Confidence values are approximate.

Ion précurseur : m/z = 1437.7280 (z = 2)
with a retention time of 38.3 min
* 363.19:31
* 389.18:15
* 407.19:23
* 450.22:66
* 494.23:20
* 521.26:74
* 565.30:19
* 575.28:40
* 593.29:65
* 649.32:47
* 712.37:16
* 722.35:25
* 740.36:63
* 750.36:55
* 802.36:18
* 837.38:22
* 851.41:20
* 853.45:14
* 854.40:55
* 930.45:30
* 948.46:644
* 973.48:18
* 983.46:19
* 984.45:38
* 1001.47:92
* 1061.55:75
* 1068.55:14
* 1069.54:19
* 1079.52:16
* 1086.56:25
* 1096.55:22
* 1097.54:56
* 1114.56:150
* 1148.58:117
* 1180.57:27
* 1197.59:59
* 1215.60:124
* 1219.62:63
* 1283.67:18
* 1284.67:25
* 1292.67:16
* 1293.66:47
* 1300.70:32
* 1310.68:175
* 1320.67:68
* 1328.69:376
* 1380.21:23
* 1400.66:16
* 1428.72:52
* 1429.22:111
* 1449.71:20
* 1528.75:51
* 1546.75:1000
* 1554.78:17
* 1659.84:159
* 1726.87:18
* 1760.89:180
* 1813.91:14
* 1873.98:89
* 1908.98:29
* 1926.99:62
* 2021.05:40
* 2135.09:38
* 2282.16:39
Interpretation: DKYSVFNFLTLPETASLPTTQASSEK (99%)
Mods: none | Protein: G patch domain-containing protein 1 (GPATCH1, Q9BRR8) | Species: Homo sapiens | Precursor neutral mass: 2873.441 Da
What each peak is:
* 363.19:31 [y(3)]
* 389.18:15 [b(3)-H2O]
* 407.19:23 [b(3)]
* 450.22:66 [y(4)]
* 494.23:20 [b(4)]
* 521.26:74 [y(5)]
* 565.30:19 [a(5)]
* 575.28:40 [b(5)-H2O]
* 593.29:65 [b(5)]
* 649.32:47 [y(6)]
* 712.37:16 [a(6)]
* 722.35:25 [b(6)-H2O]
* 740.36:63 [b(6)]
* 750.36:55 [y(7)]
* 802.36:18 [unknown]
* 837.38:22 [b(7)-NH3]
* 851.41:20 [y(8)]
* 853.45:14 [unknown]
* 854.40:55 [b(7)]
* 930.45:30 [y(9)-H2O]
* 948.46:644 [y(9)]
* 973.48:18 [a(8)]
* 983.46:19 [b(8)-H2O]
* 984.45:38 [b(8)-NH3]
* 1001.47:92 [b(8)]
* 1061.55:75 [y(10)]
* 1068.55:14 [unknown]
* 1069.54:19 [unknown]
* 1079.52:16 [unknown]
* 1086.56:25 [a(9)]
* 1096.55:22 [b(9)-H2O]
* 1097.54:56 [b(9)-NH3]
* 1114.56:150 [b(9)]
* 1148.58:117 [y(11)]
* 1180.57:27 [unknown]
* 1197.59:59 [b(10)-H2O]
* 1215.60:124 [b(10)]
* 1219.62:63 [y(12)]
* 1283.67:18 [unknown]
* 1284.67:25 [unknown]
* 1292.67:16 [unknown]
* 1293.66:47 [unknown]
* 1300.70:32 [a(11)]
* 1310.68:175 [b(11)-H2O]
* 1320.67:68 [y(13)]
* 1328.69:376 [b(11)]
* 1380.21:23 [y(25)++]
* 1400.66:16 [unknown]
* 1428.72:52 [p-H2O++]
* 1429.22:111 [p-NH3++]
* 1449.71:20 [y(14)]
* 1528.75:51 [y(15)-H2O]
* 1546.75:1000 [y(15)]
* 1554.78:17 [b(13)]
* 1659.84:159 [y(16)]
* 1726.87:18 [b(15)]
* 1760.89:180 [y(17)]
* 1813.91:14 [b(16)]
* 1873.98:89 [y(18)]
* 1908.98:29 [b(17)-H2O]
* 1926.99:62 [b(17)]
* 2021.05:40 [y(19)]
* 2135.09:38 [y(20)]
* 2282.16:39 [y(21)]

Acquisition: The sample analysed here came from Homo sapiens. Sample details: strain: HEK293T; material: cells; treatment: control immunoprecipitation. Digestion of the proteins employed trypsin. For these spectra the fragmentation method was HCD.